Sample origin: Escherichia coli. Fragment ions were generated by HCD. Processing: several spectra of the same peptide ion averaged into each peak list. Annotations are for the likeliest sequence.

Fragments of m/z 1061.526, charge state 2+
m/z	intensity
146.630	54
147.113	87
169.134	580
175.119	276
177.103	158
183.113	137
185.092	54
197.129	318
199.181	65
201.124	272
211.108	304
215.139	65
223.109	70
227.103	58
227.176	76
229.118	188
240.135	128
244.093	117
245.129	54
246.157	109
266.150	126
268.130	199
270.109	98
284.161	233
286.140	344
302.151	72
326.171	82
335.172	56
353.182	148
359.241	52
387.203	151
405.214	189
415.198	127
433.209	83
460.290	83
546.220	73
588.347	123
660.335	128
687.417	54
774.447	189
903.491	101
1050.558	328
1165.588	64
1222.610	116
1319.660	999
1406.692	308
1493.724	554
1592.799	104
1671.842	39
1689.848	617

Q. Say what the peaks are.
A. int PV-CO (169.134), y1+ (175.119), int SP (185.092), int PV (197.129), a2+ (201.124), b2-H2O+ (211.108), int TI (215.139), b2+ (229.118), int FP (245.129), y2+ (246.157), int PVS-H2O (266.150), b3-H2O+ (268.130), int PGD (270.109), int PVS (284.161), b3+ (286.140), int GFP (302.151), y3+ (359.241), a4+ (405.214), b4-H2O+ (415.198), b4+ (433.209), y4+ (460.290), int PGDFE (546.220), y5+ (588.347), y12++ (660.335), y6+ (687.417), y7+ (774.447), y8+ (903.491), y9+ (1050.558), y10+ (1165.588), y11+ (1222.610), y12+ (1319.660), y13+ (1406.692), y14+ (1493.724), y15+ (1592.799), y16-H2O+ (1671.842), y16+ (1689.848)

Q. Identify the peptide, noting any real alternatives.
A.
#1 EVGFPVSSPGDFESVQTIAR - 99%

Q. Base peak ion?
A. m/z 1319.660 corresponds to y12+, i.e. the last 12 residues (PGDFESVQTIAR), charge 1+.

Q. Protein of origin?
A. 2-isopropylmalate synthase (leuA, P09151), residues 44 to 63.

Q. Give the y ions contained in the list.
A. y1, y2, y3, y4, y5, y6, y7, y8, y9, y10, y11, y12, y13, y14, y15 and y16.

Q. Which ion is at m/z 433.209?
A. The identity of the m/z 433.209 peak is b4+: the first 4 residues (EVGF), charge 1+.